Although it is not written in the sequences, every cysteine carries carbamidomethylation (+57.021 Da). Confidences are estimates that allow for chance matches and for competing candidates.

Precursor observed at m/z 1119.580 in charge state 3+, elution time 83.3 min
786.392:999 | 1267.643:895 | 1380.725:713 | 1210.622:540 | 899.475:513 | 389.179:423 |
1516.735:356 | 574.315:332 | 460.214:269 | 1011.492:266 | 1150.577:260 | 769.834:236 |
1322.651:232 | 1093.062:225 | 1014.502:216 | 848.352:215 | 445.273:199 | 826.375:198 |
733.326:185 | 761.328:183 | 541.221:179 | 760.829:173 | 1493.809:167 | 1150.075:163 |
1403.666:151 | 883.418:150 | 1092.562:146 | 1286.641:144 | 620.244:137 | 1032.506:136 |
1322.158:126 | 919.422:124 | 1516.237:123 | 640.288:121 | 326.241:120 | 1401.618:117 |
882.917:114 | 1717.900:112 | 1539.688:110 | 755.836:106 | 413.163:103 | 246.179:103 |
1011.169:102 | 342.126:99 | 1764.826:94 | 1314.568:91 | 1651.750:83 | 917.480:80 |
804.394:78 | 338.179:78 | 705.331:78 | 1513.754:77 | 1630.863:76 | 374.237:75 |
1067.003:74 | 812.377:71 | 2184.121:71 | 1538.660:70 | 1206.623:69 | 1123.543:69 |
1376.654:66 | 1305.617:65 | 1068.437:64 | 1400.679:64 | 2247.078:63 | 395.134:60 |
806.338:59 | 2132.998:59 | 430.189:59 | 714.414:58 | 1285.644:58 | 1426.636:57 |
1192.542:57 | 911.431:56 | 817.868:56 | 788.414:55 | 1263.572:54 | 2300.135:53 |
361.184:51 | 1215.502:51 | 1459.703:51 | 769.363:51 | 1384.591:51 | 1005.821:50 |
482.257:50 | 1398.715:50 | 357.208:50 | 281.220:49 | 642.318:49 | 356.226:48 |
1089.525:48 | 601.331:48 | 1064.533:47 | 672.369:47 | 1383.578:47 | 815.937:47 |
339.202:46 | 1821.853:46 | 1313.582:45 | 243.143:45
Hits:
  VLLPQYACLDGYFVSHILGPVDIPDEAQVK, probability 0.99
Neutral mass: 3355.718 Da; Order taken from the database: V1-L3, P4-Y6, G11-V14, P20-V21, P24-D25, V29-K30
Peak assignments:
246.179,y2
326.241,b3
338.179,internal SHI
339.202,internal LPQ
342.126,internal PDE
356.226,y3-H2O
357.208,y3-NH3
374.237,y3
389.179,internal PQY
395.134,internal YAC
413.163,internal PDEA
445.273,y4
460.214,internal PQYA
541.221,internal PDEAQ
574.315,y5
620.244,internal PQYAC
640.288,internal PDEAQV
714.414,b6
733.326,internal PQYACL
769.363,y7-NH3
786.392,y7
815.937,y15^2
899.475,y8
1014.502,y9
1092.562,y20^2
1093.062,y20^2+i
1150.075,y21^2
1150.577,y21^2+i
1206.623,y22^2
1210.622,y11
1267.643,y12
1286.641,y23^2
1322.158,y24^2
1322.651,y24^2+i
1376.654,b12-NH3
1380.725,y13
1493.809,y14
1516.237,y27^2
1516.735,y27^2+i
1630.863,y15
1717.900,y16
2184.121,y20

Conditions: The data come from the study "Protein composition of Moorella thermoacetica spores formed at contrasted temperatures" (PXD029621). Species: Moorella thermoacetica ATCC 39073. The sample: strain: ATCC 39073; material: spores; treatment: sporulation at 55 °C; medium: meat liver agar; extract: total spore protein extract. Proteins were proteolysed with trypsin. Instrument: Exactive Plus, HCD.